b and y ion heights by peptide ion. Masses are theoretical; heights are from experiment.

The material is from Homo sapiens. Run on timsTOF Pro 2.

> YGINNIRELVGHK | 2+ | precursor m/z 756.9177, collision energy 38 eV
1366.723	412 <b12>
1229.664	157 <b11>
1172.642	438 <b10>
1073.574	673 <b9>
1065.616	686 <y9>
960.490	523 <b8>
951.573	686 <y8>
838.489	497 <y7>
831.447	314 <b7>
682.388	582 <y6>
675.346	333 <b6>
562.262	869 <b5>
448.219	484 <b4>
440.262	778 <y4>
341.193	1000 <y3>
284.172	627 <y2>

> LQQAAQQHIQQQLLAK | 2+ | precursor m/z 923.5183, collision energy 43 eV
1476.828	685 <y13>
1405.791	441 <y12>
1334.754	472 <y11>
1274.660	504 <b11>
1146.601	662 <b10>
1018.543	425 <b9>
905.459	622 <b8>
828.494	795 <y7>
700.435	370 <y6>
640.341	622 <b6>
572.377	386 <y5>
512.283	614 <b5>
444.318	622 <y4>
242.150	1000 <b2>

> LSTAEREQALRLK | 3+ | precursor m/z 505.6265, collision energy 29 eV
1213.701	320 <y10>
857.520	260 <y7>
728.478	373 <y6>
701.394	590 <y12^2+>
657.878	1000 <y11^2+>
628.341	280 <b11^2+>
607.354	270 <y10^2+>
600.419	227 <y5>
571.836	646 <y9^2+>
529.382	253 <y4>
507.314	407 <y8^2+>
458.230	223 <b8^2+>
416.298	290 <y3>

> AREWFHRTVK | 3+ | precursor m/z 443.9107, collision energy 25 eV
787.457	584 <y6>
690.336	648 <b5>
640.389	803 <y5>
592.310	958 <b9^2+>
543.267	880 <b4>
542.775	838 <b8^2+>
503.330	472 <y4>
492.252	1000 <b7^2+>
487.272	789 <y7^2+>
272.137	726 <b4^2+>

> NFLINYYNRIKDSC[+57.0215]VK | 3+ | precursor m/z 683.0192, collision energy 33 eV
1119.594	252 <y9>
967.004	328 <y15^2+>
950.972	259 <b15^2+>
893.469	325 <y14^2+>
836.927	1000 <y13^2+>
780.385	810 <y12^2+>
777.907	350 <b12^2+>
765.393	201 <b6>
736.366	270 <y6>
723.364	562 <y11^2+>
641.832	434 <y10^2+>
608.271	245 <y5>
602.330	460 <b5>
560.301	547 <y9^2+>
503.279	215 <y8^2+>
493.244	310 <y4>
488.287	120 <b4>
375.203	774 <b3>
262.119	332 <b2>

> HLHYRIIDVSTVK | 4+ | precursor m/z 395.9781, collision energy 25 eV
820.458	204 <b6>
707.374	272 <b5>
617.838	328 <b10^2+>
574.322	621 <b9^2+>
533.329	362 <y5>
524.788	1000 <b8^2+>
434.261	515 <y4>
410.732	481 <b6^2+>
388.209	289 <b3>
354.190	532 <b5^2+>
347.229	392 <y3>
246.181	404 <y2>

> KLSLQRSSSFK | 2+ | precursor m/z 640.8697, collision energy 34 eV
1152.637	508 <y10>
1134.627	386 <b10>
1039.553	470 <y9>
952.521	970 <y8>
900.526	492 <b8>
839.437	599 <y7>
813.494	606 <b7>
726.462	258 <b6>
711.378	636 <y6>
555.277	614 <y5>
468.245	644 <y4>
381.213	727 <y3>
329.218	136 <b3>
294.181	1000 <y2>
242.186	659 <b2>

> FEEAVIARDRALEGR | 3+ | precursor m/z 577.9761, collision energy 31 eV
1031.516	448 <b9>
972.533	384 <y8>
792.926	409 <y14^2+>
779.405	926 <b14^2+>
750.894	709 <b13^2+>
728.405	483 <y13^2+>
663.884	414 <y12^2+>
629.831	478 <b11^2+>
628.365	281 <y11^2+>
594.312	621 <b10^2+>
578.831	222 <y10^2+>
576.266	744 <b5>
545.304	360 <y5>
516.261	256 <b9^2+>
477.198	709 <b4>
474.267	562 <y4>
406.161	547 <b3>
351.206	1000 <y6^2+>
277.118	547 <b2>
232.140	591 <y2>

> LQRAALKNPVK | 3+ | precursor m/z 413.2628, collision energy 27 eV
895.547	259 <b8>
781.504	268 <b7>
769.493	223 <y7>
698.456	232 <y6>
653.409	1000 <b6>
585.372	268 <y5>
562.849	763 <y10^2+>
540.325	371 <b5>
496.804	603 <b9^2+>
469.288	402 <b4>
457.277	451 <y4>
448.277	554 <b8^2+>
398.251	509 <b3>
391.256	629 <b7^2+>
343.234	540 <y3>